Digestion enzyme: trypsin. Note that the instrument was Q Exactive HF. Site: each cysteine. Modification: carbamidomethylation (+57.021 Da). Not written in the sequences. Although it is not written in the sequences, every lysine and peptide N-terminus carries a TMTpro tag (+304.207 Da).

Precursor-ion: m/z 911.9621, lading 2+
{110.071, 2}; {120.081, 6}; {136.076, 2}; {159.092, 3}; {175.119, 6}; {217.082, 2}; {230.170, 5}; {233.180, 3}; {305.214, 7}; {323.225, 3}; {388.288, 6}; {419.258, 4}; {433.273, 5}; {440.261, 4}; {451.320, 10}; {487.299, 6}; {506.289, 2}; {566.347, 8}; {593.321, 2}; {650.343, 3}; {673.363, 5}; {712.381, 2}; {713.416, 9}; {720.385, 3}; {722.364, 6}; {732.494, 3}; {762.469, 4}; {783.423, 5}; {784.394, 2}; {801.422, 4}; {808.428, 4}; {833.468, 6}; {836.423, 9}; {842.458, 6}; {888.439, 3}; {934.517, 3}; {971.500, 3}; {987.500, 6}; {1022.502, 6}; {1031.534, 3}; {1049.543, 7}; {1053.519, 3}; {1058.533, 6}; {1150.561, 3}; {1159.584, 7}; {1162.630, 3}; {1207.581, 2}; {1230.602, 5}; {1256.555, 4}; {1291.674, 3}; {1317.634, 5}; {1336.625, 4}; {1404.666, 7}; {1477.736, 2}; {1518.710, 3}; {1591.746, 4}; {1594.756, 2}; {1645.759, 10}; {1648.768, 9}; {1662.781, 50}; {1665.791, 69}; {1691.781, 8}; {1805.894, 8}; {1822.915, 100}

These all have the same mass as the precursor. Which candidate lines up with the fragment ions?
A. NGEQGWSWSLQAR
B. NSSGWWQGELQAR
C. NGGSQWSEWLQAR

NSSGWWQGELQAR, listed as B. b and y ions matched to peaks: 5 for A, 17 for B and 6 for C.

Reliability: secure, 99%
Peak labels:
parent+: 1822.915
b5+: 836.423
y12+: 1404.666
intact tag: 305.214
y8+: 987.500
b6+: 1022.502
y4+: 487.299
y1+: 175.119
y11+: 1317.634
y10+: 1230.602
y6+: 673.363
a5+: 808.428
b1+: 419.258
b9+: 1336.625
y7+: 801.422
b4+: 650.343
immonium W: 159.092
b7+: 1150.561
b8+: 1207.581
b2+: 506.289
y7-NH3+: 784.394
b3+: 593.321